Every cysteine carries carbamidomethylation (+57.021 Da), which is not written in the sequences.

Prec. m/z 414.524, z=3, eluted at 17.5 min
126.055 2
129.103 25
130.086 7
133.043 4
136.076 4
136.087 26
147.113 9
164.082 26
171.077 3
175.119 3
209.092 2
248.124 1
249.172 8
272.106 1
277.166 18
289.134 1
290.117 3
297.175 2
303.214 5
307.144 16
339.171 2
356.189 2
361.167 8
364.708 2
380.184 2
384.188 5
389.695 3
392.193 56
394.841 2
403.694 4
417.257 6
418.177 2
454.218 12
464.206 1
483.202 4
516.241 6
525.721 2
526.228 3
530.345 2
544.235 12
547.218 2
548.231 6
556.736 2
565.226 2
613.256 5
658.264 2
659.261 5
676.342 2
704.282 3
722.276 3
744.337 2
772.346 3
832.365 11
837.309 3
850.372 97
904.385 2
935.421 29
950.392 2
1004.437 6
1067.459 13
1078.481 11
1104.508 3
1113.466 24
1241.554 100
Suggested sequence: (+26)-HLDEREECK (90%)
Mods: an acetaldehyde adduct on the N-terminus
Calculated monoisotopic mass: 1240.5506 Da
Intensity explained: 76%
Peak identities: 129.103 y1-H2O, 130.086 y1-NH3, 133.043 immonium C(cam), 136.087 a1, 147.113 y1, 164.082 b1, 249.172 a2, 277.166 b2, 289.134 y2-H2O, 290.117 y2-NH3, 307.144 y2, 339.171 b5++, 361.167 y5++, 392.193 b3, 403.694 b6++, 418.177 y3-H2O, 483.202 y7++, 544.235 internal EREE, 547.218 y4-H2O, 548.231 b8++, 565.226 y4, 832.365 y6-H2O, 850.372 y6, 935.421 b7, 1078.481 y8, 1241.554 p

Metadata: The material is from Plasmodium falciparum 3D7. The study tests how inhibiting N-myristoyltransferase with IMP-1002 during schizogony affects protein myristoylation in synchronized blood-stage Plasmodium falciparum. Parasites were metabolically labelled with the myristic acid analogue YnMyr for 11 hours (34 to 45 hours post-invasion) in the presence of IMP-1002 or DMSO. Labelled proteins were click-tagged, enriched on neutravidin and quantified label-free, with 3 biological replicates each injected 3 times. The sample: strain: 3D7; material: schizont-stage parasites (saponin-lysed infected erythrocytes); treatment: vehicle (DMSO); time: 11 hours labelling, 34 to 45 hours post-invasion; medium: RPMI 1640 with Albumax II; extract: YnMyr-labelled proteins, neutravidin enriched. The enzyme used for digestion was trypsin. Spectra were acquired on Q Exactive.